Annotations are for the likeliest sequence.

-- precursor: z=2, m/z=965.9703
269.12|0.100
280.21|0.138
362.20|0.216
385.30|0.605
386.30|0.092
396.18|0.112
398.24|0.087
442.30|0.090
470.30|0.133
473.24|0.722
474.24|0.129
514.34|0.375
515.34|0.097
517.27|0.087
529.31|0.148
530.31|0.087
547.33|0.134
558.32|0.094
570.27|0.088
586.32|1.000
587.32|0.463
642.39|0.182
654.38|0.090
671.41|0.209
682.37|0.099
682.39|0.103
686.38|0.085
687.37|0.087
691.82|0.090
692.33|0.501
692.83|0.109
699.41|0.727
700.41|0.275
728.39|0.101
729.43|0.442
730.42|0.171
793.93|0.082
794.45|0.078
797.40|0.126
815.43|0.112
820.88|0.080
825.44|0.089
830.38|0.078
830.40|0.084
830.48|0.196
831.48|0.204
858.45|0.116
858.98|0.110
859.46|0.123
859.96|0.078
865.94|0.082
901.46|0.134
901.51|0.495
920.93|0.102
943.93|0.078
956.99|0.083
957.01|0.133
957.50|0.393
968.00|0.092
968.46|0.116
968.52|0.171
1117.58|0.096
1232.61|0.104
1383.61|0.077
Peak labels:
y3 +PLR	385.30
y4 +E	514.34
y5 +Q	642.39
y6 +S	729.43
y7 +T	830.48
y8 +A	901.51
y10 +SE	1117.58
y11 +D	1232.61
y14++ +QLL	793.93
y15++ +E	858.45
b4	473.24
b5 +L	586.32
b6 +L	699.41
b6-NH3	682.39
b7-NH3	797.40
a5	558.32
a6	671.41
prec-H2O++	957.01
y3 13C	386.30
b4 13C	474.24
y4 13C	515.34
b5 13C	587.32
b6 13C	700.41
y6 13C	730.42
Sequence: SQEQLLDSEATSQEPLR
Estimated confidence: near certain, 99%
Modified residues: none
Formula: C79H131N23O33
Monoisotopic mass: 1929.9280 Da
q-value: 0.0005
Source protein: Vacuole morphology and inheritance protein 14 (VAC14, Q06708)
Location: 359-375
Specificity: one end was not made by the enzyme
Stretches of unproven order: S1-Q2, S8-E9, P15-R17

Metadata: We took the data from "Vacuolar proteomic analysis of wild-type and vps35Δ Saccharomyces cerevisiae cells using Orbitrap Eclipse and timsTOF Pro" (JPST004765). Taxon: Saccharomyces cerevisiae. Recorded for this sample: strain: BY4741; material: isolated vacuoles; genotype: vps35 deletion; time: stationary phase. Proteolysis was carried out with trypsin. Fragment tolerance: 0.5 m/z.